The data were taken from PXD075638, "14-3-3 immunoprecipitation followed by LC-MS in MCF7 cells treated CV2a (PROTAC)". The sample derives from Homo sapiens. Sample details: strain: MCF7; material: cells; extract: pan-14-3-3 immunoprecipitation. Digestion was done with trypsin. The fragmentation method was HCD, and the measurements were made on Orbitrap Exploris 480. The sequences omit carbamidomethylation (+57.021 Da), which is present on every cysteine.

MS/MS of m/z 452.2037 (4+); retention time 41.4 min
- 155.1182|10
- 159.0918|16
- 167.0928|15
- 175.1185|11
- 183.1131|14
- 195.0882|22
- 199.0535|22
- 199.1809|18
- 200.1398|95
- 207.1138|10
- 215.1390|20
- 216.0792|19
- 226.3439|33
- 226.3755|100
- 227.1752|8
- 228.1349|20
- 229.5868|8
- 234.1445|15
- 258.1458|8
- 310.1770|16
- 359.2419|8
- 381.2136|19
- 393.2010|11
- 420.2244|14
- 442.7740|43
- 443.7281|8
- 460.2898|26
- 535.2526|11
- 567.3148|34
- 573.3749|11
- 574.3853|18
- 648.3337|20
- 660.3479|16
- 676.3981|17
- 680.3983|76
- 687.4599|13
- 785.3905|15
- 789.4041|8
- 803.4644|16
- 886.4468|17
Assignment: CMGHSSFITHLDWSK - highly likely
Elemental formula: C79H116N22O23S2
Precursor mass error: -9.3 ppm
Bond coverage: 6 of 14
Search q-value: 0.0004
Protein's organism: Homo sapiens
Observed mass: 1804.786 Da
What each peak is:
W immonium	159.09
y2	234.14
y6^2+	393.20
y3	420.22
y7^2+	443.73
y4	535.25
y5	648.33
y6	785.39
y7	886.45